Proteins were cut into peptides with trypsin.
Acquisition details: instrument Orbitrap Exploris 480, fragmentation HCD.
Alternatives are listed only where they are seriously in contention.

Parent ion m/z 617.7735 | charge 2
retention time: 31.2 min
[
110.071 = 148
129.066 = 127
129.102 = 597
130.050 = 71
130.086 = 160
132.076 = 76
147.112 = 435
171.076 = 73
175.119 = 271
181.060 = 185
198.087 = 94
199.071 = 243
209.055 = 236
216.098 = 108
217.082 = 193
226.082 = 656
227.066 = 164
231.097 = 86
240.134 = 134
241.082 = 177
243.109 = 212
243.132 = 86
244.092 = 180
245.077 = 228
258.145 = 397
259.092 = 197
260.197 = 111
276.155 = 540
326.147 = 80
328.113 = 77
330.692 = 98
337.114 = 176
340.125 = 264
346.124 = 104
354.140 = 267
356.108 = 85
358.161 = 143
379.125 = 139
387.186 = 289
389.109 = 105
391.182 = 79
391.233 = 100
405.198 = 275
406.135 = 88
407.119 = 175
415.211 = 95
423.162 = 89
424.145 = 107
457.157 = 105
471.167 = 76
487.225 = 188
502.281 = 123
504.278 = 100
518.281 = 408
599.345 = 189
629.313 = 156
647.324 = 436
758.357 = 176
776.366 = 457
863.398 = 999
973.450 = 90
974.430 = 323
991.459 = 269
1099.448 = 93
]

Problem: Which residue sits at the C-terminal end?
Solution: Lysine [K].

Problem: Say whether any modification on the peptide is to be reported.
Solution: No.

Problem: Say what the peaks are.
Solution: 147.112 = y_1 +K | 276.155 = y_2 +E | 405.198 = y_3 +E | 518.281 = y_4 +L | 647.324 = y_5 +E | 776.366 = y_6 +E | 863.398 = y_7 +S | 991.459 = y_8 +Q | 244.092 = b_2 +EN | 129.102 = y_1-H2O | 130.086 = y_1-NH3 | 258.145 = y_2-H2O | 387.186 = y_3-H2O | 629.313 = y_5-H2O | 758.357 = y_6-H2O | 973.450 = y_8-H2O | 974.430 = y_8-NH3 | 487.225 = y_8-H2O^2+ | 226.082 = b_2-H2O | 227.066 = b_2-NH3 | 354.140 = b_3-H2O | 216.098 = a_2 | 199.071 = internal SE-H2O | 217.082 = internal SE | 231.097 = internal EE-CO | 241.082 = internal EE-H2O | 243.109 = internal NQ | 243.132 = internal EL | 259.092 = internal EE | 328.113 = internal SEE-H2O | 346.124 = internal SEE

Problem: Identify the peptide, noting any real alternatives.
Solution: ENQSEELEEK (confidence 0.99)

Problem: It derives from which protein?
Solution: 2S seed storage albumin protein (P19594, Glycine max), residues 119 to 128 (shared; other genes: 1).

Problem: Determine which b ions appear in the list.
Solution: b2.

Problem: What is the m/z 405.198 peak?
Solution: m/z: 405.198 | Ion: y_3 | Description: the last 3 residues (EEK), charge 1+

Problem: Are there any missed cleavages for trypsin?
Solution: There are none.